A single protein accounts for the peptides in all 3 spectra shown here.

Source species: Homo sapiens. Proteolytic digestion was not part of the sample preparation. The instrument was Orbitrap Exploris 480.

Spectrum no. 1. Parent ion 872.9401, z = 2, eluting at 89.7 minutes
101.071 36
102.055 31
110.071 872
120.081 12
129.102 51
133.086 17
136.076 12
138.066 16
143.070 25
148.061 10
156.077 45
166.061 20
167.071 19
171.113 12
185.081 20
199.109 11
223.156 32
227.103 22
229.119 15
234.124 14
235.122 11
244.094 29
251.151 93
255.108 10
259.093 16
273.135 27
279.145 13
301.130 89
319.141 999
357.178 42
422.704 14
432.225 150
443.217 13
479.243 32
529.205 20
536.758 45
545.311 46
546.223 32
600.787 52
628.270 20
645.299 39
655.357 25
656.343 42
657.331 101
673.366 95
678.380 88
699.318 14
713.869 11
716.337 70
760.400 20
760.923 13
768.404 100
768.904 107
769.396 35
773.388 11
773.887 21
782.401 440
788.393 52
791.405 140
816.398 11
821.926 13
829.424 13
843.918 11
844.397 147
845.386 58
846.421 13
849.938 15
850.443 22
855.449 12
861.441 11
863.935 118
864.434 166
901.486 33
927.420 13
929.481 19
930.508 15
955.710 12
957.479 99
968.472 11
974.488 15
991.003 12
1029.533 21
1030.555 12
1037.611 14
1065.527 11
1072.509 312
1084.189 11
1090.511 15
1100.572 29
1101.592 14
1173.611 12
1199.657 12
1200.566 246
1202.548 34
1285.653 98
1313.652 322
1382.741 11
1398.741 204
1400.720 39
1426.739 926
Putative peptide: [Gln->pyro-Glu]-QYDRVAQLDQLLHY
ID confidence: 0.99
Marked peaks: y(2) +HY 319.141, y(3) +L 432.225, y(4) +L 545.311, y(5) +Q 673.366, y(6) +D 788.393, y(7) +L 901.486, y(8) +Q 1029.533, y(9) +A 1100.572, y(10) +V 1199.657, y(11)^2+ +R 678.380, b(4) 546.223, b(5) +V 645.299, b(6) +A 716.337, b(7) +Q 844.397, b(7)^2+ 422.704, b(8) +L 957.479, b(8)^2+ 479.243, b(9) +D 1072.509, b(9)^2+ 536.758, b(10) +Q 1200.566, b(10)^2+ 600.787, b(11) +L 1313.652, b(11)^2+ 657.331, b(12) +L 1426.739, b(12)^2+ 713.869, b(13)^2+ +H 782.401, y(2)-H2O 301.130, y(5)-NH3 656.343, b(4)-NH3 529.205, b(5)-NH3 628.270, b(6)-NH3 699.318, b(13)-H2O^2+ 773.388, b(13)-NH3^2+ 773.887, a(7) 816.398, a(8) 929.481, a(11) 1285.653, a(12) 1398.741, precursor-H2O^2+ 863.935, precursor-NH3^2+ 864.434, int VA 171.113, int LH-CO 223.156, int LD 229.119, int DQ 244.094, int LH 251.151, int QLD 357.178, Q immonium 101.071, H immonium 110.071, Y immonium 136.076

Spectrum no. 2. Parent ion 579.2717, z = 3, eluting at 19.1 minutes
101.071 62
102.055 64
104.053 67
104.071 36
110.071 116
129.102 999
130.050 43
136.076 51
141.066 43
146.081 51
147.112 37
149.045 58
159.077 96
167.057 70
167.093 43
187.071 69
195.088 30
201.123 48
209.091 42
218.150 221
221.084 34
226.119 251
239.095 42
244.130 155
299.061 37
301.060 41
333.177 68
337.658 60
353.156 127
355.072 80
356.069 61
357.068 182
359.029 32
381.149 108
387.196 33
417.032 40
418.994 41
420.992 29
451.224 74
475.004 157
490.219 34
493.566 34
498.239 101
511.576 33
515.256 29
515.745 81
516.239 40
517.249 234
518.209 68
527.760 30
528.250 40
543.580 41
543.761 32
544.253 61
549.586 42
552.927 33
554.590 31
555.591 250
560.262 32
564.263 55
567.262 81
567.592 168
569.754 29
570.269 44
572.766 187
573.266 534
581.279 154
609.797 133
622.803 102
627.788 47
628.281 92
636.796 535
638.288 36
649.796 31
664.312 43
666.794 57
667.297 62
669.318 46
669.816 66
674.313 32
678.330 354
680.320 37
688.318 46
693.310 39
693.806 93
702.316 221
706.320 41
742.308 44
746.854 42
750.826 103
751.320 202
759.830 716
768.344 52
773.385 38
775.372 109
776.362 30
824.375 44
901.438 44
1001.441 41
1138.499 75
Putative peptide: GEGHHRVQENQMDKA
ID confidence: 0.99
Marked peaks: y(2) +KA 218.150, y(3) +D 333.177, y(3)^2+ 167.093, y(6) +NQM 706.320, y(10)^2+ 609.797, y(11)^2+ +H 678.330, y(12)^2+ +H 746.854, y(12)^3+ 498.239, y(13)^2+ +G 775.372, y(13)^3+ 517.249, y(14)^3+ +E 560.262, b(2) +GE 187.071, b(4) +GH 381.149, b(5) +H 518.209, b(6) +R 674.313, b(6)^2+ 337.658, b(7) +V 773.385, b(7)^2+ 387.196, b(8) +Q 901.438, b(8)^2+ 451.224, b(9)^2+ +E 515.745, b(10)^2+ +N 572.766, b(11)^2+ +Q 636.796, b(12)^2+ +M 702.316, b(13)^2+ +D 759.830, y(2)-NH3 201.123, y(11)-H2O^2+ 669.318, y(11)-NH3^2+ 669.816, b(11)-H2O^2+ 627.788, b(11)-NH3^2+ 628.281, b(12)-H2O^2+ 693.310, b(12)-NH3^2+ 693.806, b(13)-H2O^2+ 750.826, b(13)-NH3^2+ 751.320, a(2) 159.077, a(4) 353.156, a(5) 490.219, precursor-H2O^3+ 573.266, int GH 195.088, int DK 244.130, Q immonium 101.071, E immonium 102.055, M immonium 104.053, H immonium 110.071

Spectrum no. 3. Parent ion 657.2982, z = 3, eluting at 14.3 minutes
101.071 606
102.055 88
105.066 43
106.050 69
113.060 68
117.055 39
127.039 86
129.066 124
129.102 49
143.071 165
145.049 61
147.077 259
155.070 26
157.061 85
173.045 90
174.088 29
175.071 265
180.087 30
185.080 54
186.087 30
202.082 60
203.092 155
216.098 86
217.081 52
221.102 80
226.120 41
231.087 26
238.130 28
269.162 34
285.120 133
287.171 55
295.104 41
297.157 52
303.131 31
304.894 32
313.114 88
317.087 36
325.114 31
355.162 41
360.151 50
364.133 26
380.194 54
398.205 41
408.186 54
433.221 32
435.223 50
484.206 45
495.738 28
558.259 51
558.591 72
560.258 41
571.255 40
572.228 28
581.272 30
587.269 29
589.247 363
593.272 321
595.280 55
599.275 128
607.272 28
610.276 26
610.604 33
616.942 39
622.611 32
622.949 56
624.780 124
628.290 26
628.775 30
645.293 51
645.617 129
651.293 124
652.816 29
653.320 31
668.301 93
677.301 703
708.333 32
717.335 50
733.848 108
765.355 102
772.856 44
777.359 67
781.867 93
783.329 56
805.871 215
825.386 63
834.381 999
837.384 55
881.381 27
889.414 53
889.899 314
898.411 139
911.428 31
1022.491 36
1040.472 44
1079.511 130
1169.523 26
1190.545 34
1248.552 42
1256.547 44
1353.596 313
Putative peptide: SSQGGSLPSEEKGHPQEES
ID confidence: 0.99
Marked peaks: y(1) +S 106.050, y(3) +EE 364.133, y(5) +PQ 589.247, y(7) +GH 783.329, y(8) +K 911.428, y(9) +E 1040.472, y(11) +SE 1256.547, y(11)^2+ 628.775, y(12) +P 1353.596, y(12)^2+ 677.301, y(13)^2+ +L 733.848, y(14)^2+ +S 777.359, y(15)^2+ +G 805.871, y(16)^2+ +G 834.381, y(17)^2+ +Q 898.411, y(18)^3+ +S 628.290, b(2) +SS 175.071, b(3) +Q 303.131, b(4) +G 360.151, y(2)-H2O 217.081, y(12)-H2O^2+ 668.301, y(17)-NH3^2+ 889.899, b(2)-H2O 157.061, b(3)-H2O 285.120, b(7)-H2O 599.275, a(2) 147.077, precursor-H2O^3+ 651.293, int QG 186.087, int GGS 202.082, int SQ 216.098, int PQ 226.120, int PQE 355.162, int PQEE 484.206, Q immonium 101.071, E immonium 102.055

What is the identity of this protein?
Secretogranin-1 (CHGB, P05060).

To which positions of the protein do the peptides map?
SSQGGSLPSEEKGHPQEES (293-311), GEGHHRVQENQMDKA (442-456), QYDRVAQLDQLLHY (600-613).

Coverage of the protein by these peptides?
48 out of 677 residues (7%).